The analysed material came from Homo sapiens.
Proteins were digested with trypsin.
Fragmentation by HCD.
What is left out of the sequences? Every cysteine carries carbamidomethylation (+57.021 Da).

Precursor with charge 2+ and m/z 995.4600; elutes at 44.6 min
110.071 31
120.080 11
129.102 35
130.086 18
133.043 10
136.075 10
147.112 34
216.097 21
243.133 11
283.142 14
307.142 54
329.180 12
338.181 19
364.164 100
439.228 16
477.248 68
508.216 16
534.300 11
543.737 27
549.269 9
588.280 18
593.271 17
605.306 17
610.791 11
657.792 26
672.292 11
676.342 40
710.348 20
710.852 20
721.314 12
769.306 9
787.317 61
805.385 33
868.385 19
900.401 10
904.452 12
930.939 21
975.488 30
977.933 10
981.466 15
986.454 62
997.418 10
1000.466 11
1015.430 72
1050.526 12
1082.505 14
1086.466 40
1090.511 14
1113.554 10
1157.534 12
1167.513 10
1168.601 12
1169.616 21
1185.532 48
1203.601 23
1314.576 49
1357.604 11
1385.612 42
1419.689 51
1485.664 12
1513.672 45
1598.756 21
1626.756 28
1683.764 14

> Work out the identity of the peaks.
147.112 y(1) +K
307.142 y(2) +C
364.164 y(3) +G
477.248 y(4) +I
605.306 y(5) +Q
676.342 y(6) +A
805.385 y(7) +E
904.452 y(8) +V
975.488 y(9) +A
1090.511 y(10) +D
1203.601 y(11) +L
930.939 y(17)^2+
672.292 b(6)
787.317 b(7) +D
900.401 b(8) +L
1015.430 b(9) +D
508.216 b(9)^2+
1086.466 b(10) +A
543.737 b(10)^2+
1185.532 b(11) +V
593.271 b(11)^2+
1314.576 b(12) +E
657.792 b(12)^2+
1385.612 b(13) +A
1513.672 b(14) +Q
1626.756 b(15) +I
1683.764 b(16) +G
129.102 y(1)-H2O
130.086 y(1)-NH3
588.280 y(5)-NH3
769.306 b(7)-H2O
997.418 b(9)-H2O
1167.513 b(11)-H2O
1157.534 a(11)
1598.756 a(15)
986.454 parent-H2O^2+
133.043 immonium C(cam)

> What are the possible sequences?
EGAREEDLDAVEAQIGCK
Probability: 0.99

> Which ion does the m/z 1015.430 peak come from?
m/z 1015.430, ion b(9), the first 9 residues (EGAREEDLD), charge 1+.

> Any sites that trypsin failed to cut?
Missed sites: 1, after R4.

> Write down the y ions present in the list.
y1, y2, y3, y4, y5, y6, y7, y8, y9, y10, y11 and y17.

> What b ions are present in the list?
b6, b7, b8, b9, b10, b11, b12, b13, b14, b15 and b16.